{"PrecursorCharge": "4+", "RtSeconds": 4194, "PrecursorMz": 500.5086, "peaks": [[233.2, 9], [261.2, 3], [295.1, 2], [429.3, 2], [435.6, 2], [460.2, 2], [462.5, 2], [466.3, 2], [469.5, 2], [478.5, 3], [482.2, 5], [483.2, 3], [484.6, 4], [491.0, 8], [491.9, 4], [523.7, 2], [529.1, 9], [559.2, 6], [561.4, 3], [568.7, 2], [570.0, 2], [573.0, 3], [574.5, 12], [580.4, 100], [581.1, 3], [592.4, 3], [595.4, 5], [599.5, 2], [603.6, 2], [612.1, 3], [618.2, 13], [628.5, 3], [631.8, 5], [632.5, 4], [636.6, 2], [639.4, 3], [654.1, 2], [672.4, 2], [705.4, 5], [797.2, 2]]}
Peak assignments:
478.5,y8^2+
529.1,y13^3+
618.2,y16^3+
261.2,b2
574.5,y15-H2O^3+
233.2,a2
580.4,b10^2+ or y15^3+
Interpretation: FIGPHLEHLDM(+15.99)FGDKVK
Estimated probability: 0.98
PTMs: oxidation on M11; Elemental formula: C92H139N23O25S; Monoisotopic mass: 1998.0033 Da; Precursor error: +1.0 ppm; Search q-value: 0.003; Source protein: Pyruvate carboxylase (pycA, A0A0H3JRU9); Protein positions: 105-121; Order taken from the database: G3-P4, H5-L9, D10-K17

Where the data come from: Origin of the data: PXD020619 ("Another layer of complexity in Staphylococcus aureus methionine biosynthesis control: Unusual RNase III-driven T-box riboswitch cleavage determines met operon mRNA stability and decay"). This sample is of Staphylococcus aureus subsp. aureus str. Newman origin. Conditions of this sample: strain: Newman; material: cells; medium: chemically defined medium without methionine; treatment: methionine addition after methionine deprivation; dose: 10 mM methionine; time: 60 min after methionine addition; method: Orbitrap Elite, label-free. The proteins were cleaved with trypsin. The method of fragmentation was CID. Low-resolution MS/MS; allow 0.5 m/z on fragment masses.